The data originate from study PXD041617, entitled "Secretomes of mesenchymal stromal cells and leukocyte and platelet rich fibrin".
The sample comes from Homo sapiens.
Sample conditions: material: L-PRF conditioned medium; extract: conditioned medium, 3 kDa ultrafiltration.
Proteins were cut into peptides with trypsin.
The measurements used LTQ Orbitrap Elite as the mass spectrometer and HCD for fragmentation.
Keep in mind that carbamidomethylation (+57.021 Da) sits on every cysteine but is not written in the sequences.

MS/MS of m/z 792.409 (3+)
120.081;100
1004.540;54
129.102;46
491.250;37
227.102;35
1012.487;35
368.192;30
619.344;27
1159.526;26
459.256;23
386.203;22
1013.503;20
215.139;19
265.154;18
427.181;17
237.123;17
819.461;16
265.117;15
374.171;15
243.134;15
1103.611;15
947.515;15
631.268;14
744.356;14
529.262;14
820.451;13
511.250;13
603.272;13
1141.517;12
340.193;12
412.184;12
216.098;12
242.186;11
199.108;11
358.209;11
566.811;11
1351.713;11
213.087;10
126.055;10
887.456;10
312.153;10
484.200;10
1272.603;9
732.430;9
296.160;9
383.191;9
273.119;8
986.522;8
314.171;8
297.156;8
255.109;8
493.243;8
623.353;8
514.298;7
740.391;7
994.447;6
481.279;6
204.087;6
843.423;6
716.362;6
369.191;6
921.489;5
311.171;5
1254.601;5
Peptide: ELASQPDVDGFLVGGASLKPEFV - 0.99
PTMs: none; Molecular formula: C108H167N25O35; Theoretical neutral mass: 2374.2056 Da; Explained intensity: 59%; Backbone bonds with an ion: 12 of 22; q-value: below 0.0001; From protein: Triosephosphate isomerase (TPI1, P60174); Position in protein: 220-242; Precursor neutral mass: 2374.205 Da; Stretches of unproven order: E1-L2, S4-Q5, P6-F11, G15-A16, P20-E21, F22-V23
Assignments: 120.08 -> F immonium, 199.11 -> PE-CO internal, 213.09 -> PD internal, 215.14 -> a2, 216.10 -> SQ internal, 227.10 -> PE internal, 242.19 -> LK internal, 243.13 -> b2, 265.15 -> y2, 273.12 -> GGAS internal, 296.16 -> b3-H2O, 312.15 -> PDV internal, 314.17 -> b3, 374.17 -> PEF internal, 383.19 -> b4-H2O, 427.18 -> PDVD internal, 484.20 -> PDVDG internal, 491.25 -> y4, 511.25 -> b5-H2O, 529.26 -> b5, 619.34 -> y5, 631.27 -> PDVDGF internal, 732.43 -> y6, 819.46 -> y7, 947.52 -> y9, 986.52 -> y10-H2O, 994.45 -> b10-H2O, 1004.54 -> y10, 1103.61 -> y11, 1141.52 -> b11-H2O, 1159.53 -> b11, 1254.60 -> b12-H2O, 1272.60 -> b12